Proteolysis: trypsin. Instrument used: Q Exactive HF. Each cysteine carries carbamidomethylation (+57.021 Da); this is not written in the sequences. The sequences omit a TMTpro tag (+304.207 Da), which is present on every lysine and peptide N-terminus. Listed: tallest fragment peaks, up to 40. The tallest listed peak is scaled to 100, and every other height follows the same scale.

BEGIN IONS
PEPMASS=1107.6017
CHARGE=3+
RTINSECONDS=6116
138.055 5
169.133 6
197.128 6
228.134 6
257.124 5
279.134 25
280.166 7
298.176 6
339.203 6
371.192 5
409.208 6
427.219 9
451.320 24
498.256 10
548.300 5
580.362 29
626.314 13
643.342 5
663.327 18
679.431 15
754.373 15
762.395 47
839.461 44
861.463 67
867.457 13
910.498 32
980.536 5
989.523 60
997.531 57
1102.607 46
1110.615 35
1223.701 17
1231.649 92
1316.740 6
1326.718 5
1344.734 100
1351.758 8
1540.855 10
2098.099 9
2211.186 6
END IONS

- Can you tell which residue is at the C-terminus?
  K, that is, lysine.

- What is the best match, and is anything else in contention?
  QDDVVQLELPVTEAQQLLSACVEK
Conf.: very strong
Also possible: n/a

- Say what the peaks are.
  1344.734 (b9), 1231.649 (b8), 861.463 (b5), 989.523 (b6), 997.531 (y6), 762.395 (b4), 1102.607 (b7), 839.461 (y4), 1110.615 (y7), 910.498 (y5), 580.362 (y2), 451.320 (y1), 663.327 (b3), 1223.701 (y8), 679.431 (y3), 626.314 (PVTEAQ internal), 1540.855 (b11), 498.256 (PVTEA internal), 2098.099 (b16), 427.219 (PVTE internal), 1351.758 (y9), 280.166 (PVT-H2O internal), 2211.186 (b17), 298.176 (PVT internal), 197.128 (PV internal), 169.133 (PV-CO internal), 1316.740 (a9), 228.134 (VQ internal), 371.192 (QLE internal), 548.300 (b2), 1326.718 (b9-H2O), 257.124 (QQ internal)